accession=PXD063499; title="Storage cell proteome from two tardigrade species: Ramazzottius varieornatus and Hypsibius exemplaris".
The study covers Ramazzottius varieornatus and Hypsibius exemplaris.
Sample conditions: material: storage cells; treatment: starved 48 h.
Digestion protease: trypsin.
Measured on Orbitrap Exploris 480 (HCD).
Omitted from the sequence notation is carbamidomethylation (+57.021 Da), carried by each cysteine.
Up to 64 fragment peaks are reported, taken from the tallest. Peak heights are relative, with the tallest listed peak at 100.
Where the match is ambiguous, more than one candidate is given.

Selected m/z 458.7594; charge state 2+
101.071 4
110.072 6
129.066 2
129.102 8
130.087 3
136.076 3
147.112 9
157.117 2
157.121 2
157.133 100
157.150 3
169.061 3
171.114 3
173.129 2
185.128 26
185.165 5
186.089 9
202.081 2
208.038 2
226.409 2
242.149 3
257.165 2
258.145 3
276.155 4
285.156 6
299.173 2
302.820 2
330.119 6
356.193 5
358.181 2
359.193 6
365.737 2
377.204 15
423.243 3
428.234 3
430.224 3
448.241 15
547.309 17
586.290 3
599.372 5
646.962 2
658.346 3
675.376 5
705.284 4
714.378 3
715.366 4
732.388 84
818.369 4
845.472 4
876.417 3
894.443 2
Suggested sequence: ALGQVATEK (50%) / AIGQVATEK (50%)
Measured neutral mass: 915.504 Da
Interpreted peaks (first sequence): 147.112 (y1) | 276.155 (y2) | 377.204 (y3) | 448.241 (y4) | 547.309 (y5) | 732.388 (y7) | 845.472 (y8) | 423.243 (y8^2) | 185.128 (b2) | 242.149 (b3) | 129.102 (y1-H2O) | 130.087 (y1-NH3) | 258.145 (y2-H2O) | 359.193 (y3-H2O) | 430.224 (y4-H2O) | 658.346 (y6-NH3) | 714.378 (y7-H2O) | 715.366 (y7-NH3) | 358.181 (y7-NH3^2) | 157.133 (a2) | 171.114 (int(LG)) | 186.089 (int(GQ)) | 285.156 (int(GQV)) | 299.173 (int(LGQ)) | 356.193 (int(GQVA)) | 101.071 (Q immonium)